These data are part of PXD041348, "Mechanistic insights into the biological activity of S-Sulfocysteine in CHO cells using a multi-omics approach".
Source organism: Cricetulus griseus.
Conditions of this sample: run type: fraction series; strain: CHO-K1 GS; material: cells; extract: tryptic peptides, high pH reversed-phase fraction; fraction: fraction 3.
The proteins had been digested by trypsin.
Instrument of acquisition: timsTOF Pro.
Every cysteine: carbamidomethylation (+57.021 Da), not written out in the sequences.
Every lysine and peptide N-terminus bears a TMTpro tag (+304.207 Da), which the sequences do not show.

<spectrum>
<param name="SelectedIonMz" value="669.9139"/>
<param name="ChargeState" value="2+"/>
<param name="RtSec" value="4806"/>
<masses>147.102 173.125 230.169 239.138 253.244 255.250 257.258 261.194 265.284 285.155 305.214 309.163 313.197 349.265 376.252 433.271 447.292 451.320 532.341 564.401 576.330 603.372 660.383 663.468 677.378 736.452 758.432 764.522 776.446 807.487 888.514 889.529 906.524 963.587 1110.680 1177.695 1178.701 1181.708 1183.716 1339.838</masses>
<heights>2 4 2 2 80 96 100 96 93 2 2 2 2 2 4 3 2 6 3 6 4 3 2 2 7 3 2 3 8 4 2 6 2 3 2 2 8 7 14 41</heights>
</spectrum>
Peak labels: [(305.214, "cleaved tag"), (376.252, "b_1"), (433.271, "b_2"), (451.320, "y_1"), (532.341, "b_3"), (603.372, "b_4"), (736.452, "y_4"), (807.487, "y_5"), (888.514, "b_7"), (889.529, "y_6-NH3"), (963.587, "y_7")]
Match: AGVAGLDK - highly likely, 90%
PTMs: only the fixed ones; Monoisotopic mass: 1337.8164 Da; Error: -2.3 ppm; Matched intensity: 6%; Bond coverage: 5 of 7; Observed mass: 1337.813 Da